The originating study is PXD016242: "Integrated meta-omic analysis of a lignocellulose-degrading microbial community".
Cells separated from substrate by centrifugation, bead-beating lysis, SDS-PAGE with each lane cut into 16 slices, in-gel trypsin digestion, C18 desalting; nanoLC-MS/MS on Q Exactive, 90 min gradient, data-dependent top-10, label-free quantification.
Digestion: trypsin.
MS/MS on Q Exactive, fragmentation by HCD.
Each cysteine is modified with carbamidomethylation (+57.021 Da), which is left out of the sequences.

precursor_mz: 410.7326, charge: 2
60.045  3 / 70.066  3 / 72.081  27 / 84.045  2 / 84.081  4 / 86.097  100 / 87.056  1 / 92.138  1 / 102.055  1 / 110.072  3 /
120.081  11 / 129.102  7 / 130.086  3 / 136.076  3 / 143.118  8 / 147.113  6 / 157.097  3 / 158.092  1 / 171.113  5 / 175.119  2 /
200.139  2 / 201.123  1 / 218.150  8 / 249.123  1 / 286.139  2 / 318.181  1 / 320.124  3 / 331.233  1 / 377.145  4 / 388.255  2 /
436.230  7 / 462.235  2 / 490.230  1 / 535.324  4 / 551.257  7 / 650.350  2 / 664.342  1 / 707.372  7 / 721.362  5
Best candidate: LGDFGIAK - confident, 99%
Molecular formula: C38H61N9O11; Matched intensity: 72%; Bonds covered: 7 of 7; Source protein: Serine/threonine protein kinase (Cthe_0634, A3DD40); Observed mass: 819.451 Da; Residues whose order the peaks leave open: none
Marked peaks:
84.08 Imm-K-NH3
86.10 Imm-L/I
120.08 Imm-F
129.10 y1-H2O
130.09 y1-NH3
143.12 a2
147.11 y1
171.11 b2
200.14 y2-H2O
201.12 y2-NH3
218.15 y2
286.14 b3
318.18 FGI internal
320.12 GDF internal
331.23 y3
377.15 GDFG internal
388.26 y4
462.24 a5
490.23 b5
535.32 y5
650.35 y6
707.37 y7